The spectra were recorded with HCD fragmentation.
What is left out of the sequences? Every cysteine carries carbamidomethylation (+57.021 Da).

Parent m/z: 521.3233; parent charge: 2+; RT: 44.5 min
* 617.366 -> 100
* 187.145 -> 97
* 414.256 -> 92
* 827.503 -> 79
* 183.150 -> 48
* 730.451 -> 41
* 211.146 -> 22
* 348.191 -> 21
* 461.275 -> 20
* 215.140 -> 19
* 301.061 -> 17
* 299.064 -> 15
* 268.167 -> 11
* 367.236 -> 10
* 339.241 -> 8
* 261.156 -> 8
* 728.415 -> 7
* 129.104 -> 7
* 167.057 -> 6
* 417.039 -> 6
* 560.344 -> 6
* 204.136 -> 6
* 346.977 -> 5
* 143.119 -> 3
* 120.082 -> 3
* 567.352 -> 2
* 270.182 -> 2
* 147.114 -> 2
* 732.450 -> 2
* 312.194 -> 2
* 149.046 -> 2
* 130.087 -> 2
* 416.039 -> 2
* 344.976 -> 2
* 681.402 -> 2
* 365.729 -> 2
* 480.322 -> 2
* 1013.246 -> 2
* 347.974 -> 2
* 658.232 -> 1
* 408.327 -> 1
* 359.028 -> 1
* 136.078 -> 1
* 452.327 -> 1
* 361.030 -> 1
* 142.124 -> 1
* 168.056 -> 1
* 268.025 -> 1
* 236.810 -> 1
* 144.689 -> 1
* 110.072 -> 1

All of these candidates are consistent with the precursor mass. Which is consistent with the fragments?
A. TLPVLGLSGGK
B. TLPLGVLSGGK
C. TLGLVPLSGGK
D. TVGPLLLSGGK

It's B: TLPLGVLSGGK. In terms of matched b and y ions, the counts are 11 for A, 13 for B, 8 for C and 5 for D.

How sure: 99%
Assignments: y1-H2O (129.104) | y1-NH3 (130.087) | y1 (147.114) | internal-LP-CO (183.150) | a2 (187.145) | y2 (204.136) | internal-LP (211.146) | b2 (215.140) | y3 (261.156) | internal-PLG (268.167) | internal-LGV (270.182) | b3 (312.194) | y4 (348.191) | y8++ (365.729) | internal-PLGV (367.236) | y9++ (414.256) | y5 (461.275) | internal-PLGVL (480.322) | y6 (560.344) | internal-PLGVLS (567.352) | y7 (617.366) | y8 (730.451) | y9 (827.503)